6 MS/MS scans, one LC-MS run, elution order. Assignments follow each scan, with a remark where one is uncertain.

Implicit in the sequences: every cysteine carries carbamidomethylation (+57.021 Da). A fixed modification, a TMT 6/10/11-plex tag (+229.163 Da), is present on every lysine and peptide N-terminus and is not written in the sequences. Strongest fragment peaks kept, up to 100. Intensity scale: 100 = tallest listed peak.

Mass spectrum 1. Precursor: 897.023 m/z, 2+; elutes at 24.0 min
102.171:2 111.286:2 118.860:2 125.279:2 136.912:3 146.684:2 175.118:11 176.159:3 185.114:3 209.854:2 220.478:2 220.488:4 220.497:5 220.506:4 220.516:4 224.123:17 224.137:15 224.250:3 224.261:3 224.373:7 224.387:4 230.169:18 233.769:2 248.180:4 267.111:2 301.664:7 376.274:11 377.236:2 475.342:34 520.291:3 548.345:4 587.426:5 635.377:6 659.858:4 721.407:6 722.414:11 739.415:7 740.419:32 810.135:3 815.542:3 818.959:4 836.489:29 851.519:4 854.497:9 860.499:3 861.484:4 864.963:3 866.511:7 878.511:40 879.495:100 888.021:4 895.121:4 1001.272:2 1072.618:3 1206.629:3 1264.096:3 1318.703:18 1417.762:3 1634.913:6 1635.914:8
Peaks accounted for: {"whole tag": 230.169, "y_1": 376.274, "y_2": 475.342, "b_1": 587.426, "b_7 2+": 659.858, "y_4": 721.407, "b_3": 815.542, "parent-H2O 2+": 888.021, "y_8": 1206.629, "b_7": 1318.703, "b_8": 1417.762}
Suggested sequence: KVEQEMDVK
Est. probability: 95%
Organism: Oceanidesulfovibrio marinus

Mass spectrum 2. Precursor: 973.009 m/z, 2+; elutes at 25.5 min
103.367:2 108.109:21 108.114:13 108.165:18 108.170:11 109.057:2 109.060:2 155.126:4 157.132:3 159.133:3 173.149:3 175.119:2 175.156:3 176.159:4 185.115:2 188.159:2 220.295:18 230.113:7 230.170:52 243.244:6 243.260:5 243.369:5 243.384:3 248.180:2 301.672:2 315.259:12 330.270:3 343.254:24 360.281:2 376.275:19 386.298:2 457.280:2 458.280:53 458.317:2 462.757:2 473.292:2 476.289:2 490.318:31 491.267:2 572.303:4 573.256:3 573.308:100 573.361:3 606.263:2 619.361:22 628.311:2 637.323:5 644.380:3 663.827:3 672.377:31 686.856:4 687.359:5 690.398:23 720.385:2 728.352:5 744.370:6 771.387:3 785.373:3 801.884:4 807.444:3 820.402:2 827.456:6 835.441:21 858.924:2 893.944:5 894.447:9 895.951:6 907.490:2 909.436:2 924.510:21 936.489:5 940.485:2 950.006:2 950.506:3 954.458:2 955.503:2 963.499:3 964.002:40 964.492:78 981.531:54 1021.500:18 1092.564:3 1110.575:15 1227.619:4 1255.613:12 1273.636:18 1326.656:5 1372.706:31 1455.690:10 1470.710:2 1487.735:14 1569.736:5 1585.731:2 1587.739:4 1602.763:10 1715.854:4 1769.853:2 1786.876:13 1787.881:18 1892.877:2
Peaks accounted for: {"whole tag": 230.170, "a_1": 315.259, "b_1": 343.254, "y_1": 376.275, "b_2": 458.280, "y_6 2+": 462.757, "y_2-NH3": 473.292, "y_2": 490.318, "y_7 2+": 491.267, "b_3": 573.308, "y_3": 619.361, "b_9 2+": 628.311, "y_9 2+": 637.323, "a_4": 644.380, "b_10 2+": 663.827, "b_4": 672.377, "y_10 2+": 686.856, "y_10 2+ isotope": 687.359, "y_4": 690.398, "b_11 2+": 728.352, "y_11 2+": 744.370, "b_12 2+": 785.373, "y_12 2+": 801.884, "a_5": 807.444, "y_5": 827.456, "b_5": 835.441, "y_6-NH3": 907.490, "y_6": 924.510, "parent-H2O 2+": 964.002, "y_7": 981.531, "b_7": 1021.500, "y_8-H2O": 1092.564, "y_8": 1110.575, "a_9": 1227.619, "b_9": 1255.613, "y_9": 1273.636, "b_10": 1326.656, "y_10": 1372.706, "b_11": 1455.690, "y_11-NH3": 1470.710, "y_11": 1487.735, "b_12": 1569.736, "y_12-NH3": 1585.731, "y_12": 1602.763}
Suggested sequence: IDDVYEGPHAENK
Est. probability: 99%
Organism: Oceanidesulfovibrio marinus

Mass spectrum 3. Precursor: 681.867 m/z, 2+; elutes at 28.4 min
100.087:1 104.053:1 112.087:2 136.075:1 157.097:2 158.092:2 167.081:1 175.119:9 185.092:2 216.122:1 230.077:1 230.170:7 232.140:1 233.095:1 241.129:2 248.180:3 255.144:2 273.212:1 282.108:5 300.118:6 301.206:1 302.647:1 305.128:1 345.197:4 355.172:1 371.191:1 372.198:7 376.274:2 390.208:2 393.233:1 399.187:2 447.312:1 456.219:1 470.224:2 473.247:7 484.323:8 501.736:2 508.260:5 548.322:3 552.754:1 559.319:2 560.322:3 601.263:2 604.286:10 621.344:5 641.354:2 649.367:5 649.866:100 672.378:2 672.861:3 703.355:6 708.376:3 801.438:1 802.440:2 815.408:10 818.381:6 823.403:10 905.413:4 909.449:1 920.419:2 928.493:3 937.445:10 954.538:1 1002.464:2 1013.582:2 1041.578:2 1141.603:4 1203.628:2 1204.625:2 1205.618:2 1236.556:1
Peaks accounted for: {"immonium M": 104.053, "immonium R-NH3": 112.087, "y_1-NH3": 158.092, "y_1": 175.119, "whole tag": 230.170, "y_2-NH3": 305.128, "b_1": 345.197, "y_4-CH4SO": 484.323, "y_4": 548.322, "parent-CH4SO 2+": 649.866, "parent-H2O 2+": 672.861, "b_5": 815.408, "b_6": 928.493, "y_8-CH4SO": 954.538, "a_7": 1013.582, "b_7": 1041.578}
Suggested sequence: DQNLDIIM[Oxidation]R
Est. probability: 90%

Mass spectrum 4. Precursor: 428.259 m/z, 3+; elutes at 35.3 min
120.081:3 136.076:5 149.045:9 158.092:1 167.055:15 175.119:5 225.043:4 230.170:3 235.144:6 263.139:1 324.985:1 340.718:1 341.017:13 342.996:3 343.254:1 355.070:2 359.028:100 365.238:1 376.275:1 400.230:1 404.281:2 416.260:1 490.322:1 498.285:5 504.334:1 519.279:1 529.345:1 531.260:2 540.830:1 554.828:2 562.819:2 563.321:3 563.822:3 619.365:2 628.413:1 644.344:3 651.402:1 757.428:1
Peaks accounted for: {"immonium F": 120.081, "whole tag": 230.170, "y_1": 376.275, "y_3": 504.334, "b_3": 519.279, "y_4": 651.402}
Suggested sequence: AM[Oxidation]AIFGAK
Est. probability: 75%

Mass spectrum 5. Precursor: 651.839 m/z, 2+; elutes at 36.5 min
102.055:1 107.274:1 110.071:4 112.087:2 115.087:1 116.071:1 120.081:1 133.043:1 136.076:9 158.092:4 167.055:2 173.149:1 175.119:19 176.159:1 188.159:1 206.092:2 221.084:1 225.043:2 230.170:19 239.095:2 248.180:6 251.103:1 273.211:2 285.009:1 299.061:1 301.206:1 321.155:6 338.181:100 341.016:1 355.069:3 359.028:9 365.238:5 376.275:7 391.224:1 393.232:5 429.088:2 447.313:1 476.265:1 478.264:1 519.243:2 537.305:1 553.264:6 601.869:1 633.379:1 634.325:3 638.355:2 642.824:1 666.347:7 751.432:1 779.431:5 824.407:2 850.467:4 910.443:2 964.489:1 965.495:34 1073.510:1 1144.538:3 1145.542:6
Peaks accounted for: {"immonium R-NH3": 112.087, "immonium C(cam)": 133.043, "immonium Y": 136.076, "y_1-NH3": 158.092, "y_1": 175.119, "whole tag": 230.170, "y_2-NH3": 321.155, "y_2": 338.181, "a_1": 365.238, "b_1": 393.232, "b_2": 553.264, "a_3": 638.355, "b_3": 666.347, "a_4": 751.432, "b_4": 779.431, "b_5": 850.467, "y_7": 910.443, "b_6": 965.495}
Suggested sequence: YCLLADYR
Est. probability: 99%
Organism: Oceanidesulfovibrio marinus

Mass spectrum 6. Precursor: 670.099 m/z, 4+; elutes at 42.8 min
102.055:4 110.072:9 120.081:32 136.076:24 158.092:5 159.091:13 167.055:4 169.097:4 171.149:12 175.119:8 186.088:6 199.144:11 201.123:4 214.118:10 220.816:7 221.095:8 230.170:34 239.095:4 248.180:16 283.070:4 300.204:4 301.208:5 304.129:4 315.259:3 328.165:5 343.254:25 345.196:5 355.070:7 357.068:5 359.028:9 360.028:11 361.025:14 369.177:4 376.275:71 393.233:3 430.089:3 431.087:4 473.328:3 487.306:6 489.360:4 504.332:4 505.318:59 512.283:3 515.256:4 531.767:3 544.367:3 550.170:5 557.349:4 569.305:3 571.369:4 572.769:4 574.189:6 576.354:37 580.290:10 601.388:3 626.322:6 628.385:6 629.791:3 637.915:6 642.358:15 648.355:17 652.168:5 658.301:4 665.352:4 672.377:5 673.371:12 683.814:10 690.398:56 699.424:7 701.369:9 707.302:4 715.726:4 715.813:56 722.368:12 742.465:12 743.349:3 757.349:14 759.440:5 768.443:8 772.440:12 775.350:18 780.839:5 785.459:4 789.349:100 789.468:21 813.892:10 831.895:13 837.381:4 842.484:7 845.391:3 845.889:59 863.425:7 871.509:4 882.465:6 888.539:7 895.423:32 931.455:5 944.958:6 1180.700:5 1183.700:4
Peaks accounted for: {"immonium E": 102.055, "immonium H": 110.072, "immonium F": 120.081, "internal-NA-CO": 158.092, "internal-AP": 169.097, "internal-VV-CO": 171.149, "internal-NA": 186.088, "internal-VV": 199.144, "internal-VN": 214.118, "whole tag": 230.170, "b_1": 301.208, "y_1": 376.275, "y_2-H2O": 487.306, "y_2": 505.318, "b_7 2+": 515.256, "b_8 2+": 572.769, "y_3": 576.354, "b_9 2+": 629.791, "b_4": 648.355, "b_10 2+": 658.301, "y_4-NH3": 673.371, "y_4": 690.398, "b_11-NH3 2+": 707.302, "b_11 2+": 715.813, "y_5-NH3": 772.440, "b_12-NH3 2+": 780.839, "b_12 2+": 789.349, "y_5": 789.468, "b_13-NH3 2+": 837.381, "b_13 2+": 845.889, "y_6-NH3": 871.509, "b_6": 882.465, "y_6": 888.539, "b_14 2+": 895.423, "b_15 2+": 944.958}
Suggested sequence: AEFAPHM[Oxidation]DNGDFIVVVNAEK
Est. probability: 99%
Organism: Oceanidesulfovibrio marinus

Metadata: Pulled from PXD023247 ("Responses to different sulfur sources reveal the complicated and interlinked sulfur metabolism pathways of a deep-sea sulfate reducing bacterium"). Sample organism: Oceanidesulfovibrio marinus. Conditions of this sample: run type: fraction series; strain: CS1; material: cells. Protease used: trypsin. Measured on Q Exactive Plus (HCD).